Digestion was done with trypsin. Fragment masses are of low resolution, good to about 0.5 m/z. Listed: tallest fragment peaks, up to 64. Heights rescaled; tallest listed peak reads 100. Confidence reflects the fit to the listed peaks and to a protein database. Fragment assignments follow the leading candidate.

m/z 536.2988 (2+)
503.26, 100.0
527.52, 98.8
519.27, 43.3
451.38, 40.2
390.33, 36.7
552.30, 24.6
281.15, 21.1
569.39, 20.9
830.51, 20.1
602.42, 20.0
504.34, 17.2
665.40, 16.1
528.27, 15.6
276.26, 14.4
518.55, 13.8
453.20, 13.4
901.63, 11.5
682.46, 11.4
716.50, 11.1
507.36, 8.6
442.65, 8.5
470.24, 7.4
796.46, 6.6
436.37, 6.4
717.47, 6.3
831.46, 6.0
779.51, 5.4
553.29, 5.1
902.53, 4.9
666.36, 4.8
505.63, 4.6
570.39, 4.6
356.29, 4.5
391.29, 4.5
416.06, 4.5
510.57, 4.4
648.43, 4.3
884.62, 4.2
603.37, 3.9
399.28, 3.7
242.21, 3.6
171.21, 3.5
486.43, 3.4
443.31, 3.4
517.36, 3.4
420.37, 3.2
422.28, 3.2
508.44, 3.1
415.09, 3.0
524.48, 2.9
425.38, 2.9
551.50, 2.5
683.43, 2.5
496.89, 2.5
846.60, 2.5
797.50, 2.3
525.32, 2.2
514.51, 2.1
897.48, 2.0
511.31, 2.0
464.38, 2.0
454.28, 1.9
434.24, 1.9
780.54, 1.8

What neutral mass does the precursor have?
That works out to 1070.583 Da: (m/z − 1.00728) × 2.

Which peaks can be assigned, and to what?
ion	m/z
y2 +TR	276.26
y3 +N	390.33
y4 +L	503.26
y5 +V	602.42
y6 +N	716.50
y7 +N	830.51
y8 +A	901.63
y8(2+)	451.38
b2 +GL	171.21
b3 +A	242.21
b4 +N	356.29
b5 +N	470.24
b6 +V	569.39
b7 +L	682.46
b8 +N	796.46
b9 +T	897.48
y4-NH3	486.43
y8-NH3	884.62
b5-NH3	453.20
b6-NH3	552.30
b7-NH3	665.40
b8-NH3	779.51
prec-H2O(2+)	527.52
y3+i	391.29
b5-NH3+i	454.28
y4+i	504.34
b6-NH3+i	553.29
b6+i	570.39
y5+i	603.37
b7-NH3+i	666.36
b7+i	683.43
y6+i	717.47
b8-NH3+i	780.54
b8+i	797.50
y7+i	831.46
y8+i	902.53

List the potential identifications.
GLANNVLNTR [99%]

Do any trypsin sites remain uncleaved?
Zero.

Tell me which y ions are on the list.
y2, y3, y4, y5, y6, y7 and y8.

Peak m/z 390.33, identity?
The ion y3 accounts for m/z 390.33: the last 3 residues (NTR), charge 1+.

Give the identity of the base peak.
That's y4 at m/z 503.26, in other words the last 4 residues (LNTR), charge 1+.